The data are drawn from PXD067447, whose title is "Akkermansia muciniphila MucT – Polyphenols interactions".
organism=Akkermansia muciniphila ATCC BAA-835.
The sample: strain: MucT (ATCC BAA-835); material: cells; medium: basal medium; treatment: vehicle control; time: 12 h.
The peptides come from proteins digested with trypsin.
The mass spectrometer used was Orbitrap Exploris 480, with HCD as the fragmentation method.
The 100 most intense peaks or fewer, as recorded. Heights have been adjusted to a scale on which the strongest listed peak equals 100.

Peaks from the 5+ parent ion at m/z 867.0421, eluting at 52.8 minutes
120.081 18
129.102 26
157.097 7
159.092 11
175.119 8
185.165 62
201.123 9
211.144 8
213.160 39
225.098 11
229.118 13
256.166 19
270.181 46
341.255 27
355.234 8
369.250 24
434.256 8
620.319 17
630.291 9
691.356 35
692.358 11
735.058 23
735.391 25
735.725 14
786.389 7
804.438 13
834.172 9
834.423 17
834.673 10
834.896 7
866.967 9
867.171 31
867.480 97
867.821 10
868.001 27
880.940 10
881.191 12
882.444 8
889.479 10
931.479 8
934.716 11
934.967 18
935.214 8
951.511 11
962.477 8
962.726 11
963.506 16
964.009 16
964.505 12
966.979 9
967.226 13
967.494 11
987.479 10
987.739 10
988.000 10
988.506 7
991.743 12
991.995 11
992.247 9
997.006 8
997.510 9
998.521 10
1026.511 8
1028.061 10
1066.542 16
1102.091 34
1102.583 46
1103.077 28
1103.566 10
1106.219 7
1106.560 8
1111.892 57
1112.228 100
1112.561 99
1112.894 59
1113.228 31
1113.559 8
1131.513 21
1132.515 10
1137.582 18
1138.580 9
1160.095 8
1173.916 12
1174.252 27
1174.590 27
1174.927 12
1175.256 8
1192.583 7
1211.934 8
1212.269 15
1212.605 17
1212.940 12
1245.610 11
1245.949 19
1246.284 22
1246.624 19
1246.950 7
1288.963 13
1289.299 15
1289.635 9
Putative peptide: IVGVVETNWPDEARSFAAADPLTDKIGQNVADFLAADMKR
How sure: firm
Could also be: nothing close
Chemical formula: C191H300N52O61S | Precursor mass error: +1.1 ppm | Cleavages seen: 17 of 39 | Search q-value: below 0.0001 | Taxon: Akkermansia muciniphila | Measured neutral mass: 4330.174 Da | Order not shown by the fragments: I1-V2, V5-E6, P10-D20, P21-L22, T23-V30, A36-D37, M38-K39
Annotated peaks: 175.119 y1 +R | 434.256 y3 +MK | 620.319 y5 +AD | 691.356 y6 +A | 804.438 y7 +L | 951.511 y8 +F | 1066.542 y9 +D | 1137.582 y10 +A | 997.006 y18²⁺ | 1102.091 y20²⁺ +PL | 735.058 y20³⁺ | 1111.892 y31³⁺ | 1173.916 y32³⁺ +W | 1211.934 y33³⁺ +N | 1245.610 y34³⁺ +T | 213.160 b2 +IV | 270.181 b3 +G | 369.250 b4 +V | 998.521 b9 | 988.000 y18-H2O²⁺ | 185.165 a2 | 341.255 a4 | 129.102 VG-CO internal | 157.097 VG internal | 201.123 VE-CO internal | 211.144 PL internal | 229.118 VE internal | 256.166 VGV internal | 355.234 VGVV internal | 120.081 Imm-F | 159.092 Imm-W | 692.358 y6+i | 735.391 y20³⁺+i | 735.725 y20³⁺+2i | 988.506 y18-H2O²⁺+i | 997.510 y18²⁺+i | 1112.228 y31³⁺+i | 1112.561 y31³⁺+2i | 1112.894 y31³⁺+3i | 1138.580 y10+i | 1174.252 y32³⁺+i | 1174.590 y32³⁺+2i | 1174.927 y32³⁺+3i | 1212.269 y33³⁺+i | 1212.605 y33³⁺+2i | 1212.940 y33³⁺+3i | 1245.949 y34³⁺+i | 1246.284 y34³⁺+2i | 1246.624 y34³⁺+3i